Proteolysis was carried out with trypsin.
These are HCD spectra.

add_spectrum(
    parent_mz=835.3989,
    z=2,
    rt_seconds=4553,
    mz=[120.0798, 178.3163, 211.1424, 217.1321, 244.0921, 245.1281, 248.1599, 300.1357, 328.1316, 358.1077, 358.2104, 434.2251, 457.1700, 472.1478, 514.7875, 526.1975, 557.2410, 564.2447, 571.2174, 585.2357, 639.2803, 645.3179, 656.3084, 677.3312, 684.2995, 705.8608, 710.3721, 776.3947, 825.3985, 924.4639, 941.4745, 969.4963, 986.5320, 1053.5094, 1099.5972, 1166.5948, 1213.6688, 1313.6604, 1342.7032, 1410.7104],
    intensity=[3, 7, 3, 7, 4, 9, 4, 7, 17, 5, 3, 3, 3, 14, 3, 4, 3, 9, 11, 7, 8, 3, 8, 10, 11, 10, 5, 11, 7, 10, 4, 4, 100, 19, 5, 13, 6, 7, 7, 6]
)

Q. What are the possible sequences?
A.
#1 DGSPFIEVN[Deamidated]YLGETK: 0.99

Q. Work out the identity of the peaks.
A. 248.1599 [y2+] | 434.2251 [y4+] | 710.3721 [y6+] | 825.3985 [y7+] | 924.4639 [y8+] | 1053.5094 [y9+] | 1166.5948 [y10+] | 1313.6604 [y11+] | 1410.7104 [y12+] | 705.8608 [y12++] | 358.2104 [internal-PFI] | 120.0798 [imm F]

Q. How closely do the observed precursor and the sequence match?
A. Calculated m/z 835.4014 implies an error of -3.0 ppm.